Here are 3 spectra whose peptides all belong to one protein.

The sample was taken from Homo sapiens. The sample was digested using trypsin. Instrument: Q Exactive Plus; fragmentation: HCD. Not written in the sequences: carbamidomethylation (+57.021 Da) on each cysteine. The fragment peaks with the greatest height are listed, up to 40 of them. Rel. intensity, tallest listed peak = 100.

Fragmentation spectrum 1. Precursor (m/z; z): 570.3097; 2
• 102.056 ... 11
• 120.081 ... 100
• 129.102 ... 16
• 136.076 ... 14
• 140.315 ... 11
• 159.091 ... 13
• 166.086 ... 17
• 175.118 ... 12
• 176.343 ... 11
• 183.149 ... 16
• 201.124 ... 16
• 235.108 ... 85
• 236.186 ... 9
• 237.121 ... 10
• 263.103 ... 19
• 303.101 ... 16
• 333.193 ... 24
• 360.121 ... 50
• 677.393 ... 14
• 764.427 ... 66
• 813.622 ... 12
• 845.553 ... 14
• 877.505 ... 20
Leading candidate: DFLSIELFR
How sure: very high, 99%
Ions assigned: F immonium (120.08) | a2 (235.11) | y6 (764.43) | y7 (877.51) | b2 (263.10) | internal LS (201.12) | y5 (677.39) | y1 (175.12) | E immonium (102.06)

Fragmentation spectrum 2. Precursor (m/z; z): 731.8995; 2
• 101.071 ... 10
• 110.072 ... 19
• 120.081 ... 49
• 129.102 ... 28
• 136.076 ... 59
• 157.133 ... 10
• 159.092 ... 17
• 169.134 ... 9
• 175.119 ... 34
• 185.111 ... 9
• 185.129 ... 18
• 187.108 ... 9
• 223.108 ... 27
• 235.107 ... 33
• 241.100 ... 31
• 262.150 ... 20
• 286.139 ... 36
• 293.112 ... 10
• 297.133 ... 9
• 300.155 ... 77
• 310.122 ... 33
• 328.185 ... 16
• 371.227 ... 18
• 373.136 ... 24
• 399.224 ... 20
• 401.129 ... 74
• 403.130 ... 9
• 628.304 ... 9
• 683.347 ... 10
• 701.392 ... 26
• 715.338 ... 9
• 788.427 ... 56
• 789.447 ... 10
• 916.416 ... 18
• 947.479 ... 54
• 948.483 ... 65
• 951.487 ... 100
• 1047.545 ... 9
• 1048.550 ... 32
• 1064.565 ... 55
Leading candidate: LADVLYSGLENIR
How sure: very high, 99%
Ions assigned: y8 (951.49) | b3 (300.16) | Y immonium (136.08) | y7 (788.43) | y9 (1064.57) | internal ADV (286.14) | y1 (175.12) | y6 (701.39) | b4 (399.22) | a4 (371.23) | b2 (185.13) | internal DVL (328.19) | a2 (157.13) | y9-NH3 (1047.55)

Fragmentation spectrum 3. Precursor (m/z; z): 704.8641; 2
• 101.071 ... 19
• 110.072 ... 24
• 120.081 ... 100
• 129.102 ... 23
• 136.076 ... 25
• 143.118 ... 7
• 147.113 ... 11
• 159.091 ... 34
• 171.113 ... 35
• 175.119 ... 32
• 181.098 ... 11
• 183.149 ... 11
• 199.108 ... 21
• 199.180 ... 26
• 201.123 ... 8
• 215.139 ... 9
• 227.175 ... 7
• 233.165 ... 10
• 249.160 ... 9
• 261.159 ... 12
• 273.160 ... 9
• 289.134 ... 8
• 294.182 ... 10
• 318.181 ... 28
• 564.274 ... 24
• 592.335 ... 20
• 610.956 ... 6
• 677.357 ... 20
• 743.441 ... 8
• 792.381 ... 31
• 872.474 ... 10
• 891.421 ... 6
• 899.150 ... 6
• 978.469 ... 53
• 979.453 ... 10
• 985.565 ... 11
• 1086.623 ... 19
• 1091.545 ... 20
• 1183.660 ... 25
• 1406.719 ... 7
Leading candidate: VAFLWDLGSGSTR
How sure: very high, 99%
Ions assigned: F immonium (120.08) | y9 (978.47) | b2 (171.11) | W immonium (159.09) | y1 (175.12) | y8 (792.38) | b3 (318.18) | y6 (564.27) | y10 (1091.55) | y7 (677.36) | internal FL (261.16) | internal FL-CO (233.17) | a2 (143.12)

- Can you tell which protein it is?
  Laminin subunit alpha-1 (LAMA1, P25391).